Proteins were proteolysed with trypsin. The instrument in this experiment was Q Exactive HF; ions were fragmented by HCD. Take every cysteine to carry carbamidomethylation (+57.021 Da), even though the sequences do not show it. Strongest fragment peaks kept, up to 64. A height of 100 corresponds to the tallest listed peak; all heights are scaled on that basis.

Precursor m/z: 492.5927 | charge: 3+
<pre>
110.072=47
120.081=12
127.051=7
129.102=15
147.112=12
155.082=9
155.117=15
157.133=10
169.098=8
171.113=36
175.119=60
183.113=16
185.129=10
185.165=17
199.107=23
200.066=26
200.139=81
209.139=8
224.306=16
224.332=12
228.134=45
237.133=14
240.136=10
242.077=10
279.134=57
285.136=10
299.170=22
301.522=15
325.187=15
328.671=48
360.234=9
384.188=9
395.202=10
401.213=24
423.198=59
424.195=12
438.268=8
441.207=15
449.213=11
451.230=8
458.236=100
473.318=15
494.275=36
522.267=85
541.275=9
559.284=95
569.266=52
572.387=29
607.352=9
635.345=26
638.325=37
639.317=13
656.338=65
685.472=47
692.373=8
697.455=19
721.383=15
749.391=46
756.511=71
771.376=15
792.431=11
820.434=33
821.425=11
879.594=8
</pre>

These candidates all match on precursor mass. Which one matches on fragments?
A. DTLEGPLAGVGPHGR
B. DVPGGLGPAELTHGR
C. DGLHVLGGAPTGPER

Option: C; peptide: DGLHVLGGAPTGPER. A count of matched b and y ions gives 1 for A, 1 for B and 12 for C.

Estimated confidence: almost certain, 99%
Peak identities: H immonium (110.072), internal-GP (155.082), internal-AP (169.098), internal-GL (171.113), y1 (175.119), internal-PT (199.107), internal-HV-CO (209.139), internal-LGG (228.134), internal-HV (237.133), internal-LGGA (299.170), y6^2+ (328.671), y3-NH3 (384.188), a4 (395.202), y3 (401.213), b4 (423.198), y4-NH3 (441.207), y4 (458.236), a5 (494.275), b5 (522.267), y5-H2O (541.275), y5 (559.284), b6 (635.345), y6-H2O (638.325), y6-NH3 (639.317), y6 (656.338), b7 (692.373), b8 (749.391), a9 (792.431), b9 (820.434)